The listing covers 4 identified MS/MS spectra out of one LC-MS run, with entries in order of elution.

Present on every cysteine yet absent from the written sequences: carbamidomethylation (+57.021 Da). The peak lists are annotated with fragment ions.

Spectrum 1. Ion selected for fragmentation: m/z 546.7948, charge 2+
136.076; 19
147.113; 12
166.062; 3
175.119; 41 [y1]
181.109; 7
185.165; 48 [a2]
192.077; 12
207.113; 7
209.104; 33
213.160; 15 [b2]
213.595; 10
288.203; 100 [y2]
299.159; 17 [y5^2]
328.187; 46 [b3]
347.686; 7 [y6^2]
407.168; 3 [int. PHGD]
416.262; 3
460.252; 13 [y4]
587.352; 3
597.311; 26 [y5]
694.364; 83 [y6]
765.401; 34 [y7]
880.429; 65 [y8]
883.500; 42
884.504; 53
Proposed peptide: VLDAPHGDLR
Reliability: very high, 99%

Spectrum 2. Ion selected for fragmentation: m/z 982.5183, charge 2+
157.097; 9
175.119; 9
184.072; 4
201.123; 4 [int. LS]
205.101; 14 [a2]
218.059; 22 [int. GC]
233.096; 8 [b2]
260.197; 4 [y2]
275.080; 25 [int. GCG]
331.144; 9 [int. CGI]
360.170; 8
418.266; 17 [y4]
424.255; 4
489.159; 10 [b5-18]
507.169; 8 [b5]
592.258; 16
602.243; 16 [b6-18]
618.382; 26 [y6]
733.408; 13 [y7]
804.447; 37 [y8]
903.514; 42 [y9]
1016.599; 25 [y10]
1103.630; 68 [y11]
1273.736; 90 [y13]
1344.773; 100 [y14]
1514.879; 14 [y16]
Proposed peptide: TMGCGIAGLSIVADSLSAIK
Reliability: very high, 99%

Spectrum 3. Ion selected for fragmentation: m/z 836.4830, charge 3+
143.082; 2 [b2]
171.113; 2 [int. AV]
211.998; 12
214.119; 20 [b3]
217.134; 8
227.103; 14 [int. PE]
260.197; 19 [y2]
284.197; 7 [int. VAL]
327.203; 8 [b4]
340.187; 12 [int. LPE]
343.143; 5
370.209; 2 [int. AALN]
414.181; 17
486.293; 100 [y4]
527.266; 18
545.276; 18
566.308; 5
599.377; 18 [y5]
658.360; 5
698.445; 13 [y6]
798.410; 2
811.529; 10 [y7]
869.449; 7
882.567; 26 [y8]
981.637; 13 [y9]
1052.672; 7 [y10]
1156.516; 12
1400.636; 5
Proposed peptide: AAALNM(ox)IPTKTGAAQAVALVLPELK
Reliability: very high, 99%

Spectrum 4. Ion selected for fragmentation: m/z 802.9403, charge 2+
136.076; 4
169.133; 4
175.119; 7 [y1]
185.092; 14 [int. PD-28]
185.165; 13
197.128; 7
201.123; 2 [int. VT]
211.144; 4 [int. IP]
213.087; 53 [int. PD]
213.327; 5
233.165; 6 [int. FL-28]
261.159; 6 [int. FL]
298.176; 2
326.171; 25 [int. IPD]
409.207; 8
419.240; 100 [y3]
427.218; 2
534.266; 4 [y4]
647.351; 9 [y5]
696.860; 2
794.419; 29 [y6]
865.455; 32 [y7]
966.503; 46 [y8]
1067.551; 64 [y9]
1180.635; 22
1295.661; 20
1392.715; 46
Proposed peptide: LIPDVTTAFLDPFR
Reliability: very high, 99%

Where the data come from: Proteins were proteolysed with trypsin. Run on Q Exactive HF.